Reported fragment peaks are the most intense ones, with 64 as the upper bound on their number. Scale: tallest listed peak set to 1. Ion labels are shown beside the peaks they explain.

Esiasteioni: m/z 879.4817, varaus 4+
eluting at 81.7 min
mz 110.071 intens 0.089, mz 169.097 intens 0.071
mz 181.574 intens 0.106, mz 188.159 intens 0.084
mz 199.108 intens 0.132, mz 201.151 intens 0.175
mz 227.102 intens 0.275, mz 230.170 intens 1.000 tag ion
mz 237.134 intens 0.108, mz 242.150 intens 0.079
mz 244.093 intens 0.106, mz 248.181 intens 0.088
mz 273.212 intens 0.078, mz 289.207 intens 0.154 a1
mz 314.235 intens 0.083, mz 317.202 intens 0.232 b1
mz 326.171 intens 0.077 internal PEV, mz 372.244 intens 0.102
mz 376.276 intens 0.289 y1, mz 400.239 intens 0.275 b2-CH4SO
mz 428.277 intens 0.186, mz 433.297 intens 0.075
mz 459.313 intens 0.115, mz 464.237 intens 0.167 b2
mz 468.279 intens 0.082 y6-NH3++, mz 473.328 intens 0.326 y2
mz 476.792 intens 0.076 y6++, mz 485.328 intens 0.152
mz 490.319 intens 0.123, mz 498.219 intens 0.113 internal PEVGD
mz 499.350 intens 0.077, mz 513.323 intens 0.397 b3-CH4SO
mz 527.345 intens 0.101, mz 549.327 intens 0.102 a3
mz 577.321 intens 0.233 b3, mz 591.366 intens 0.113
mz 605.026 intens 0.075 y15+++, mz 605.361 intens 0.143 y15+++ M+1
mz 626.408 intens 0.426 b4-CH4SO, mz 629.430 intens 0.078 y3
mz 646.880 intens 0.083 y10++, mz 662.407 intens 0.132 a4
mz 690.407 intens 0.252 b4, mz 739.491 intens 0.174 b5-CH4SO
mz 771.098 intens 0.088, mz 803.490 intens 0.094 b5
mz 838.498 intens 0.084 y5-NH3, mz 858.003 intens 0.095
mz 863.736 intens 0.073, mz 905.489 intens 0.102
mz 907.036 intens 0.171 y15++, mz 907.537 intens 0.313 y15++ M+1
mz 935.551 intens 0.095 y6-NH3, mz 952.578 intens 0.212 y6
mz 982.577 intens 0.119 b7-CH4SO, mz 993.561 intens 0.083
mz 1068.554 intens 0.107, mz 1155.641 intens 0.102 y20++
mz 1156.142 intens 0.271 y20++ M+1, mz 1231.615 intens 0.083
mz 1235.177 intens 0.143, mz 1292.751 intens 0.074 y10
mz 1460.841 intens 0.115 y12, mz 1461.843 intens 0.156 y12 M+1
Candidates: {"(tmt)-SM(ox)IILQDSAPEVGDVPRPAPAATPPERPK(tmt) at M+1": 0.50, "(tmt)-SM(ox)IILQ(deam)DSAPEVGDVPRPAPAATPPERPK(tmt)": 0.30}
Neutral mass: 3513.898 Da (M+1 peak)

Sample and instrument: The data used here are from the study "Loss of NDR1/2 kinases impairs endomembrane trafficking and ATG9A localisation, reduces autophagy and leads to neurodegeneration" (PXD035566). Species: Mus musculus. The sample: strain: C57BL/6J background; material: hippocampus; time: postnatal day 20; extract: total proteome (phospho-enrichment flow-through), high-pH reversed-phase fraction; tmt mix: 5 control and 5 Ndr1/2 double knockout hippocampi; fraction: high-pH fraction 4. Protease used: trypsin. The peptide ions were fragmented by HCD; the mass spectrometer was Orbitrap Eclipse.